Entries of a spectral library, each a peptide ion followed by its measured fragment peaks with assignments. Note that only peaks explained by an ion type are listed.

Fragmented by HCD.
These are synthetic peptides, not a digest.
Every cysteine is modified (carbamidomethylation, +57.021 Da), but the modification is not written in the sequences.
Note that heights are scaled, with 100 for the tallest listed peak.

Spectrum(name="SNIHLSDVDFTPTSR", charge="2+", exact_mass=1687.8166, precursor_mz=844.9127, mz_values=np.array([110.071, 175.118, 202.082, 223.154, 251.150, 424.229, 443.228, 452.222, 460.251, 537.316, 561.303, 565.308, 652.333, 687.830, 708.367, 823.393, 835.912, 922.456, 981.454, 1037.488, 1124.520, 1229.591, 1237.601, 1374.677]), intensity_values=np.array([44, 7, 24, 16, 23, 21, 10, 42, 17, 9, 9, 18, 6, 39, 34, 11, 6, 29, 7, 22, 100, 6, 82, 28]), assignment=["immonium H", "y1", "b2", "internal-IH-CO", "internal-IH", "a4", "y4-NH3", "b4", "y4", "a5", "y5", "b5", "b6", "y12^2+", "y6", "y7", "precursor-H2O^2+", "y8", "b9", "y9", "y10", "b11", "y11", "y12"])
Reliability: firm

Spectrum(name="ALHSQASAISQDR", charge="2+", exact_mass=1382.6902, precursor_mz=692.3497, mz_values=np.array([110.071, 175.118, 225.099, 304.177, 322.186, 409.215, 418.204, 505.231, 519.265, 537.278, 591.284, 600.289, 608.314, 618.319, 656.835, 677.331, 683.345, 689.354, 695.341, 766.382, 776.382, 847.423, 879.467, 975.482, 1062.514, 1209.573]), intensity_values=np.array([11, 9, 3, 6, 33, 11, 3, 12, 5, 9, 22, 100, 8, 7, 9, 3, 40, 6, 5, 3, 20, 23, 7, 20, 50, 3]), assignment=["immonium H", "y1", "internal-HS", "b3-H2O", "b3", "b4", "y3", "y4", "b5-H2O", "b5", "b6-NH3", "y11^2+", "b6", "y5", "y12^2+", "b7-H2O", "precursor-H2O^2+", "y6", "b7", "b8", "y7", "y8", "b9", "y9", "y10", "b12"])
Reliability: firm

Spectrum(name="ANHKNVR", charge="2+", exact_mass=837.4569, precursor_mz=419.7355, mz_values=np.array([110.071, 175.119, 327.197, 375.703, 384.218, 388.230, 411.224, 516.325, 653.383]), intensity_values=np.array([49, 83, 96, 24, 31, 46, 55, 100, 39]), assignment=["immonium H", "y1", "y5^2+", "y6-NH3^2+", "y6^2+", "y3", "precursor-NH3^2+", "y4", "y5"])
Reliability: firm